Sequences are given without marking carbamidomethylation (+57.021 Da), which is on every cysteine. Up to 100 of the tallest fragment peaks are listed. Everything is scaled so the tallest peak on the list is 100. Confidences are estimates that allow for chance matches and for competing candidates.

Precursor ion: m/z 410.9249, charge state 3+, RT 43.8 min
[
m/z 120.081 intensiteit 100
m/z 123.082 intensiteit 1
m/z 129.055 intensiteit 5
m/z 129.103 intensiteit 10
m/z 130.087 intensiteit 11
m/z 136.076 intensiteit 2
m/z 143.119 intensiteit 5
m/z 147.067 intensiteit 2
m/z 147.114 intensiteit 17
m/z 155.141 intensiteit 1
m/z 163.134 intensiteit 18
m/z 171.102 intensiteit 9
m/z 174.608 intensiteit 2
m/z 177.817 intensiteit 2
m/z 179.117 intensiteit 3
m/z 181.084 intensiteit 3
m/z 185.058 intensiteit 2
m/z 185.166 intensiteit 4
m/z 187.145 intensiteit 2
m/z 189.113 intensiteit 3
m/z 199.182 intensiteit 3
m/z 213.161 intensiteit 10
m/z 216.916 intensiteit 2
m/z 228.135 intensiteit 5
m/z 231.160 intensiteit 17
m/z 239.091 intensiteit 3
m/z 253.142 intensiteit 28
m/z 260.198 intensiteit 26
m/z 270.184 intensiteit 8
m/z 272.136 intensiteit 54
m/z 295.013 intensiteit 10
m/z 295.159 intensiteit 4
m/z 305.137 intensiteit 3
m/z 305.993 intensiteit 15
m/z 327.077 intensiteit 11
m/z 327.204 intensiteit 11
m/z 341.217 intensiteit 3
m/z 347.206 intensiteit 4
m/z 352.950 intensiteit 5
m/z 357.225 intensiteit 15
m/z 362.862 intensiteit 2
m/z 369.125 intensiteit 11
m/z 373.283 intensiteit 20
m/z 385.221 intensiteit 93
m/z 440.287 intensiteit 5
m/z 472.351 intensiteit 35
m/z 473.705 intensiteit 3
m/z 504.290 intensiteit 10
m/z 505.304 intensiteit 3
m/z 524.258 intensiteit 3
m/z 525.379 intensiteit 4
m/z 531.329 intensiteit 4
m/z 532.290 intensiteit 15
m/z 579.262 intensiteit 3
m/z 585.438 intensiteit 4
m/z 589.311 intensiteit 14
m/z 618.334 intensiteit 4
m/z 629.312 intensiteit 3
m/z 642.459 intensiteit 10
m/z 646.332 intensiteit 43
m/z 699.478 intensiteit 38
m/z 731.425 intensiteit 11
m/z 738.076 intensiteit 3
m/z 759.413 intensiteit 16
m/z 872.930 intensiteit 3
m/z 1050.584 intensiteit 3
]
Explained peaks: 120.081 is imm(F), 129.103 is y1-H2O, 130.087 is y1-NH3, 147.114 is y1, 185.166 is int. LV-CO, 187.145 is y3++, 213.161 is int. LV, 228.135 is int. GGL, 260.198 is y2, 270.184 is int. GLV, 272.136 is b2, 295.159 is b5++, 327.204 is int. GGLV, 357.225 is a3, 373.283 is y3, 385.221 is b3, 472.351 is y4, 532.290 is b4, 585.438 is y5, 589.311 is b5, 618.334 is a6, 629.312 is b6-NH3, 642.459 is y6, 646.332 is b6, 699.478 is y7, 731.425 is a7, 759.413 is b7
Proposed sequence: RDIFGGLVLLK
Reliability: 0.99
Competing matches: none
PTMs: none
Formula: C58H99N15O14
Calculated monoisotopic mass: 1229.7496 Da
Error: +2.7 ppm
Cleavages seen: 9 of 10
Protein's organism: Homo sapiens
Order not fixed by the main ion series: R1-D2

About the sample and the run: The sample was taken from Homo sapiens. The sample was digested using trypsin. Fragmentation mode: HCD.